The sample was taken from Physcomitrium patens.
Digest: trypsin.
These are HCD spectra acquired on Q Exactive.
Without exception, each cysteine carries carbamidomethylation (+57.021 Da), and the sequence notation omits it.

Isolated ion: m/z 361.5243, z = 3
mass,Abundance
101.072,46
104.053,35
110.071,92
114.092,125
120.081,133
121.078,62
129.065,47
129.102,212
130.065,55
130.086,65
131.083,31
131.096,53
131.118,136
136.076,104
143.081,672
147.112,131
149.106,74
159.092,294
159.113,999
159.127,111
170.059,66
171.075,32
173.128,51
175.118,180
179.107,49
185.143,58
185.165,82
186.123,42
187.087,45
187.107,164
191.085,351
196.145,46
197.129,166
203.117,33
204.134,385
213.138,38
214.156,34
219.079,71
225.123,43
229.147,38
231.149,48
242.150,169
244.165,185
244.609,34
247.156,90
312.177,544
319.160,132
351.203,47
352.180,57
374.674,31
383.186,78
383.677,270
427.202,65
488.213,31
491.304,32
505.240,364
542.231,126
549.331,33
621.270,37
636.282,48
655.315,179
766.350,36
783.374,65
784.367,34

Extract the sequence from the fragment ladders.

Precursor: m/z 361.5243; charge: 3+; neutral mass: 1081.551 Da.

From the C-terminus, the y series, with water plus one proton (19.018) as its origin:
y1 175.118: +156.100 = R
y2 312.177: +137.059 = H
y3 427.202: +115.025 = D
y4 542.231: +115.029 = D
y5 655.315: +113.084 = L/I
y6 783.374: +128.059 = Q
Step from the last y ion to MH+: 299.18 = a gap, left open

What the steps support is (299.18 Da)QLDDHR; they leave the rest open. Read L as L or I.

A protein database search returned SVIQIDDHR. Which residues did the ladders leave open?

SVI weighs 299.185, for the gap of 299.18.
The peptide's calculated mass is 1081.552 Da.

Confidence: very high
Ion assignments:
175.118 y1
312.177 y2
427.202 y3
542.231 y4
655.315 y5
783.374 y6
187.107 b2
766.350 y6-NH3
383.186 y6-H2O^2
383.677 y6-NH3^2
159.113 a2
101.072 Q immonium
110.071 H immonium